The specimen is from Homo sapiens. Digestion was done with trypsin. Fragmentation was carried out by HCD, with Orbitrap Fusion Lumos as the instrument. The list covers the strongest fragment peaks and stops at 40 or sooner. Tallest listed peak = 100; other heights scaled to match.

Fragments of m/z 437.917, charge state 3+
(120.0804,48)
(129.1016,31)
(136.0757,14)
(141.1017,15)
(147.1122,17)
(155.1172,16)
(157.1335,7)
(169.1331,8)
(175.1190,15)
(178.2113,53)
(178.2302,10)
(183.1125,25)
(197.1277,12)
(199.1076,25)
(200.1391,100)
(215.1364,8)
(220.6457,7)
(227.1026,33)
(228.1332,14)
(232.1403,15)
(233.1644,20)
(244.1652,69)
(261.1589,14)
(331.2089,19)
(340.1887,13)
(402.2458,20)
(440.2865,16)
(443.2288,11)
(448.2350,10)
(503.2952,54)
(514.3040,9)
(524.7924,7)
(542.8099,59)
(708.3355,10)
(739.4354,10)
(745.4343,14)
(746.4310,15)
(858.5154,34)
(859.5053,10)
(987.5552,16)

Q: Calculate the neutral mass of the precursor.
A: The calculation (m/z − 1.00728) × 3 returns 1310.729 Da.

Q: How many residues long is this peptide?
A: The peptide has 11 residues.

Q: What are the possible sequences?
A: NLPELK(gg)TAVGR (confident)

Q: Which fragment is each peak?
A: 175.1190 -> y1, 200.1391 -> a2, 228.1332 -> b2, 232.1403 -> y2, 331.2089 -> y3, 340.1887 -> internal LPE, 402.2458 -> y4, 503.2952 -> y5, 542.8099 -> y9(2+), 745.4343 -> y6, 858.5154 -> y7, 987.5552 -> y8

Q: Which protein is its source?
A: RUN and FYVE domain-containing protein 1 (RUFY1, Q96T51), residues 196 to 206.